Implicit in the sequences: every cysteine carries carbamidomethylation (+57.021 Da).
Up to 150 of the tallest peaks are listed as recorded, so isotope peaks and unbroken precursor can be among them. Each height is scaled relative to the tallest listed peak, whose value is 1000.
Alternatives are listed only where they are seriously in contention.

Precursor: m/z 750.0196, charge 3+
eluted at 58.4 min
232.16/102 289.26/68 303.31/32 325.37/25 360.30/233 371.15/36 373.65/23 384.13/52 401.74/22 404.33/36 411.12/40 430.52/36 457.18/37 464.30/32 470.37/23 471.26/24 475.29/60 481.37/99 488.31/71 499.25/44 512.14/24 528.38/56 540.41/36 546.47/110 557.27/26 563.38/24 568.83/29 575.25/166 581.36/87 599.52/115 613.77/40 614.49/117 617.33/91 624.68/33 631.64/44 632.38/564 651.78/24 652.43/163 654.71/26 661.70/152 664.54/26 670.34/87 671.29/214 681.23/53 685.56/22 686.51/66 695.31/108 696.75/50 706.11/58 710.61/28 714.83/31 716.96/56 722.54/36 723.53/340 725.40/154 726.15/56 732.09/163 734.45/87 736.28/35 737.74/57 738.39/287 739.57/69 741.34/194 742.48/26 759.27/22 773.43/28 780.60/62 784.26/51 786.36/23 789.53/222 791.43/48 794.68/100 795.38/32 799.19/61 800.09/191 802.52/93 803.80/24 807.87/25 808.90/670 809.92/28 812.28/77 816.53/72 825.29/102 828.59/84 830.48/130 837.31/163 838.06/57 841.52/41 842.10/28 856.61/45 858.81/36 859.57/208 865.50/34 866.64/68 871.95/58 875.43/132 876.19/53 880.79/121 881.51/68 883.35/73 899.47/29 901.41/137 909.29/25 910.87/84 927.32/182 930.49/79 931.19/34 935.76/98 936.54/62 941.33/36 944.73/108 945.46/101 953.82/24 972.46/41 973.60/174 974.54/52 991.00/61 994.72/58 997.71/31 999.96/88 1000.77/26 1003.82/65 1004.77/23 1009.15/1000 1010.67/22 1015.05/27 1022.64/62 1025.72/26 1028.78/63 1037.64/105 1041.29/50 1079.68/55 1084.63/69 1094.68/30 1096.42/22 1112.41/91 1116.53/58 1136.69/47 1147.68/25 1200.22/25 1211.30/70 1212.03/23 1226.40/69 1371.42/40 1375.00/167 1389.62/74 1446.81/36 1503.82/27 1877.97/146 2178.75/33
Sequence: GGQGAGATAAGGAGQGGYGGLGSQGAGR
Posterior probability: 99%
Molecular formula: C89H142N34O35
Calculated monoisotopic mass: 2247.0377 Da
Precursor error: -0.3 ppm
Explained intensity: 53%
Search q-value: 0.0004
Organism: Trichonephila clavipes
Measured neutral mass: 2247.037 Da
Identified fragments: 1009.15 -> b26++ | 808.90 -> b21++ | 632.38 -> y7+ | 723.53 -> b19++ | 360.30 -> y4+ | 789.53 -> y19++ | 671.29 -> b9+ | 859.57 -> y10+ | 800.09 -> b21-H2O++ | 927.32 -> b13+ | 973.60 -> b25++ | 575.25 -> y6+ | 837.31 -> b22++ | 652.43 -> y15-H2O++ | 725.40 -> y17++ or b10-NH3+ | 661.70 -> y15++ | 1877.97 -> y23+ | 875.43 -> y21++ | 880.79 -> b23++ | 695.31 -> b18++ | 1037.64 -> b27++ | 825.29 -> y20++ | 232.16 -> y2+ | 481.37 -> b7-H2O+ | 802.52 -> y9+ | 1112.41 -> b15+ | 999.96 -> b26-H2O++ | 910.87 -> y22++ | 828.59 -> b22-H2O++ or a12+ | 1389.62 -> b18+ | 488.31 -> y5+ | 1022.64 -> y11+ | 1079.68 -> y12+ | 1136.69 -> y13+ | 856.61 -> b12+ | 499.25 -> b7+ | 841.52 -> y10-H2O+ | 371.15 -> b5+ | 1446.81 -> b19+ | 303.31 -> y3+ | 1503.82 -> b20+

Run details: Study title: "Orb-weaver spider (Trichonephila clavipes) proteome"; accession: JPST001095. Sample origin: Trichonephila clavipes. Sample conditions: material: dragline silk. Enzyme: trypsin. Acquisition was done on LTQ Orbitrap. Low-resolution MS/MS; allow 0.5 m/z on fragment masses.